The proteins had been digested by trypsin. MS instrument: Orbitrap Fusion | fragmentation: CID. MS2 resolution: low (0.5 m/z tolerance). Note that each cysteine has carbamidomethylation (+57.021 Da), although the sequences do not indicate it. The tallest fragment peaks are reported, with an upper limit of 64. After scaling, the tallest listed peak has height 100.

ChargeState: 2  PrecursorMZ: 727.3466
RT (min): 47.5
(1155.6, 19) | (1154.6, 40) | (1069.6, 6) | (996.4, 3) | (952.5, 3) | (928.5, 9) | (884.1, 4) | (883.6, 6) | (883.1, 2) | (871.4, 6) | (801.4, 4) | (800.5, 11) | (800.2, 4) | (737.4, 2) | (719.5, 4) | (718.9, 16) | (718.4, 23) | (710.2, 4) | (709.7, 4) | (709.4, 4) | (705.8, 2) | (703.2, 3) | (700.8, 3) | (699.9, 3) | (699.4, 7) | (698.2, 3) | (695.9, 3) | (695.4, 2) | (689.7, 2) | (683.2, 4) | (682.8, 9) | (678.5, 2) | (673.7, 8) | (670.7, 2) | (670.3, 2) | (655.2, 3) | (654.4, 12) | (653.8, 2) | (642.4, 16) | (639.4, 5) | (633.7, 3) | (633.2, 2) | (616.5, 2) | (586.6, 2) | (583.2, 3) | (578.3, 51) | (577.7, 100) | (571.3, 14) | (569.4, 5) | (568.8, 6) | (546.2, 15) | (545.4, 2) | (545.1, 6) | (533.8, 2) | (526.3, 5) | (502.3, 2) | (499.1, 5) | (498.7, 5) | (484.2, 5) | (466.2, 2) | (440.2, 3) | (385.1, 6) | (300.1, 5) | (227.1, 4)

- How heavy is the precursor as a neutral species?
  1452.679 Da, found by subtracting 1.00728 from the m/z and multiplying the difference by 2.

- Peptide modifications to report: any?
  None to report.

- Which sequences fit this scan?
  GLEPEGATQSVHASA - 99%

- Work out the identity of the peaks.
  y_4 385.1; y_5 484.2; y_6 571.3; y_7 699.4; y_8 800.5; y_9 871.4; y_10 928.5; y_12 1154.6; y_12^2 577.7; y_13^2 642.4; b_3 300.1; b_5 526.3; b_6 583.2; b_7 654.4; b_9 883.6; b_11 1069.6; b_14^2 682.8; b_8-18 737.4; b_10-18 952.5; p-18^2 718.4; y_8 iso1 801.4; y_12 iso1 1155.6

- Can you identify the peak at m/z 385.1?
  The ion y_4 gives the peak at m/z 385.1; it corresponds to the last 4 residues (HASA), charge 1+.